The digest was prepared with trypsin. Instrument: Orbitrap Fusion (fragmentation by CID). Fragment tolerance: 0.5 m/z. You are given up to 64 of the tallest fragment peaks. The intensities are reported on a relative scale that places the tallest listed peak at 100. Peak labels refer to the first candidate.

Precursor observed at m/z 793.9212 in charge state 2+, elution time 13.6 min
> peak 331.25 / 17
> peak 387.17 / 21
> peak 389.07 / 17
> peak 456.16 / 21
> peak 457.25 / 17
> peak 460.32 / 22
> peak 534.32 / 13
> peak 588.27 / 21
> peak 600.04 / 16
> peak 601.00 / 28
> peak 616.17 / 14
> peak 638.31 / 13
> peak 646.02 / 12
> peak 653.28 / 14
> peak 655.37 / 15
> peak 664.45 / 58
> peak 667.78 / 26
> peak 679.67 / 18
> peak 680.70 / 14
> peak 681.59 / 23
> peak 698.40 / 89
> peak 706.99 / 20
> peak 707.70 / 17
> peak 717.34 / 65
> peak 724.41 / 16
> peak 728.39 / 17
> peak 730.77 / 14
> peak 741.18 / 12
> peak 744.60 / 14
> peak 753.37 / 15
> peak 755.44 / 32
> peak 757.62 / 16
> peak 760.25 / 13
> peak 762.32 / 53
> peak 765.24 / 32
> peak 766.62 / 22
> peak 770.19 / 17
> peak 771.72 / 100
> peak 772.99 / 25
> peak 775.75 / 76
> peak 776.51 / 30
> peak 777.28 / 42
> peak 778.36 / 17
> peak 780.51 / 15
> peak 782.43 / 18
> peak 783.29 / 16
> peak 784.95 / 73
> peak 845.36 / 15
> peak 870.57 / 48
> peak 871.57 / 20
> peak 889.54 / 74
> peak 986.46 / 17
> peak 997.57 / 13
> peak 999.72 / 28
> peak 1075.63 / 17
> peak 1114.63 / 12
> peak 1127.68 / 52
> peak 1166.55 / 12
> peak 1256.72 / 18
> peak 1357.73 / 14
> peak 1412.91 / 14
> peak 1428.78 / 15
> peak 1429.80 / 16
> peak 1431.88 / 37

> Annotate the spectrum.
698.40 → y6
870.57 → y8 +AT
999.72 → y9 +E
1127.68 → y11 +GA
1256.72 → y12 +E
331.25 → b1 +(+229.16)-T
460.32 → b2 +E
588.27 → b4 +GA
717.34 → b5 +E
889.54 → b7 +AT
986.46 → b8 +P
1114.63 → b10 +GA
1412.91 → b12 +QK(+42.01)
782.43 → y7-NH3
784.95 → parent-H2O^2
871.57 → y8+i

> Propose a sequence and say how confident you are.
* (+229.16)-TEGAEATPGAQK(+42.01)R: 0.99

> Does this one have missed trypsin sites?
None were missed.

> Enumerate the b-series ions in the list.
b1, b2, b4, b5, b7, b8, b10 and b12.

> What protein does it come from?
Gamma-interferon-inducible protein 16 (IFI16, Q16666), residues 117 to 129.

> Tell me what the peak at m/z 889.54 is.
The ion observed at m/z 889.54 is b7. It represents the first 7 residues (TEGAEAT), charge 1+.